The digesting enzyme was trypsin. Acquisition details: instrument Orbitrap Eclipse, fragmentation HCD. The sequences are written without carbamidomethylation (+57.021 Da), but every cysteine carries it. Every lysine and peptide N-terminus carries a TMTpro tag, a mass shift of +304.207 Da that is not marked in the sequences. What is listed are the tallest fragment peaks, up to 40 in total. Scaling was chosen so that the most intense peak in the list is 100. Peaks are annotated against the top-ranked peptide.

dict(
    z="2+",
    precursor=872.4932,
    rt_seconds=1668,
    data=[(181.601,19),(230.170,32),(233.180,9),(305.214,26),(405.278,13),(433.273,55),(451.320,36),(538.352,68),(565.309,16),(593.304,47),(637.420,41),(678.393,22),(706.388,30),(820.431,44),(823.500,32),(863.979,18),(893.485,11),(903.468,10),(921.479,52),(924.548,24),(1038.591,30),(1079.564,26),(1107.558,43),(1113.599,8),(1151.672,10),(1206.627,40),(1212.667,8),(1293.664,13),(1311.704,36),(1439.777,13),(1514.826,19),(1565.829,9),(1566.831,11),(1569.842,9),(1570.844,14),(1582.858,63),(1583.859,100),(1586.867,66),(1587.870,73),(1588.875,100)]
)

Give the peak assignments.
451.32 y1 | 538.35 y2 | 637.42 y3 | 823.50 y4 | 924.55 y5 | 1038.59 y6 | 1151.67 y7 | 1311.70 y8 | 433.27 b1 | 593.30 b2 | 706.39 b3 | 820.43 b4 | 921.48 b5 | 1107.56 b6 | 1206.63 b7 | 1293.66 b8 | 903.47 b5-H2O | 405.28 a1 | 565.31 a2 | 678.39 a3 | 893.49 a5 | 1079.56 a6 | 863.98 parent-NH3++ | 305.21 cleaved tag

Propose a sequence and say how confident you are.
QCINTWVSK
Confidence in the match: 99%
Also possible: none

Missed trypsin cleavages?
None were missed.

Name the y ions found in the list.
y1, y2, y3, y4, y5, y6, y7 and y8.